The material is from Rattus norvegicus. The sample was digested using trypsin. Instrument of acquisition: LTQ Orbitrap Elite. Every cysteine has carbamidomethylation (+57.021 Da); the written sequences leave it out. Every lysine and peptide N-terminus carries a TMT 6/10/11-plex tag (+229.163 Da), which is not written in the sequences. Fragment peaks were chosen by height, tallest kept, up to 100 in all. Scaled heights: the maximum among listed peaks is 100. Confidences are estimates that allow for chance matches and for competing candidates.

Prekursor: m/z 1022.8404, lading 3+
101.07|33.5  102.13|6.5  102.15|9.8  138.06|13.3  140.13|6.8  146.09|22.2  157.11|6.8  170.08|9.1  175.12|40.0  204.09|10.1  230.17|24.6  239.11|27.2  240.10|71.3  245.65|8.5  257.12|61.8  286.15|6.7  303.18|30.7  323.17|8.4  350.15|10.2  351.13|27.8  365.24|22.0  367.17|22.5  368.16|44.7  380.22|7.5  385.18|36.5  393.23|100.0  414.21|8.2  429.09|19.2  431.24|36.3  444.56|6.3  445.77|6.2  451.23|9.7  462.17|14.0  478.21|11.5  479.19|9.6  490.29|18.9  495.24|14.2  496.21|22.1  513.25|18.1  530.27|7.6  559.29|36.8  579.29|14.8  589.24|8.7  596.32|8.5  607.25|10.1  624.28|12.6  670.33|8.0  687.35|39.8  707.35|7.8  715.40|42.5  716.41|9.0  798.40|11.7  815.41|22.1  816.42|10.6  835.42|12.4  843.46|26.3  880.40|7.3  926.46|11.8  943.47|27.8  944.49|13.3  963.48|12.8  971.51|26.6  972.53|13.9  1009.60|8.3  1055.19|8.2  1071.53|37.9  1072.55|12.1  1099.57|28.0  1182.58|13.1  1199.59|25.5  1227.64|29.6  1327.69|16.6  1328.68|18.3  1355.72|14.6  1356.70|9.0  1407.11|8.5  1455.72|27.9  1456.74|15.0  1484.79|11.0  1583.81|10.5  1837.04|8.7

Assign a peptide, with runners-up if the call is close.
1. YPPQQQQQQQQQQQQQQQQQQR: confident, 99%

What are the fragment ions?
- Q immonium, 101.07
- y1-H2O, 157.11
- y1, 175.12
- intact tag, 230.17
- internal QQ, 257.12
- y2-NH3, 286.15
- y2, 303.18
- internal PPQ, 323.17
- a1, 365.24
- internal QQQ, 385.18
- b1, 393.23
- y3-NH3, 414.21
- y3, 431.24
- internal PPQQ, 451.23
- b2, 490.29
- internal QQQQ, 513.25
- y4, 559.29
- y5-NH3, 670.33
- y5, 687.35
- internal PPQQQQ, 707.35
- b4, 715.40
- y6, 815.41
- b5, 843.46
- y7, 943.47
- b6, 971.51
- y8, 1071.53
- b7, 1099.57
- y9, 1199.59

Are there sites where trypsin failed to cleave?
Zero missed sites.

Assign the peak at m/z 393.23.
Peak m/z 393.23 -> b1: the first residue (Y), charge 1+.